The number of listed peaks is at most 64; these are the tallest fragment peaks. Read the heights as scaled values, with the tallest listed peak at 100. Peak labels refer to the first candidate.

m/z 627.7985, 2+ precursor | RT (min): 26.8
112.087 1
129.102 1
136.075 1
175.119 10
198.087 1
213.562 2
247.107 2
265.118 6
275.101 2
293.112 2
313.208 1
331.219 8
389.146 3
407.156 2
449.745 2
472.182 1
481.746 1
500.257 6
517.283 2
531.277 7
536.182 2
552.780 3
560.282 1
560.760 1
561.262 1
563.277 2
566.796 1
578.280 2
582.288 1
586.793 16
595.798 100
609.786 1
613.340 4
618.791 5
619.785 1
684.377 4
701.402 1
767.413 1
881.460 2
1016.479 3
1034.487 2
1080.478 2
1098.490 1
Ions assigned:
175.119,y1
331.219,y2
517.283,y4
701.402,y6
481.746,y8 2+
563.277,y9 2+
293.112,b2
407.156,b3
1080.478,b9
313.208,y2-H2O
500.257,y4-NH3
613.340,y5-NH3
684.377,y6-NH3
449.745,y8-CH4SO 2+
531.277,y9-CH4SO 2+
275.101,b2-H2O
389.146,b3-H2O
536.182,b4-H2O
1016.479,b9-CH4SO
265.118,a2
595.798,parent-CH4SO 2+
618.791,parent-H2O 2+
112.087,imm R-NH3
136.075,imm Y
Sequences that fit:
1. EYNM(+15.99)ALGERR	almost certain
Calculated monoisotopic mass: 1253.5823 Da
Intensity explained: 81%
Bond coverage: 7 of 9
Stretches of unproven order: A5-L6, G7-E8

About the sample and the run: Proteolytic enzyme: trypsin. The instrument used was Q Exactive HF.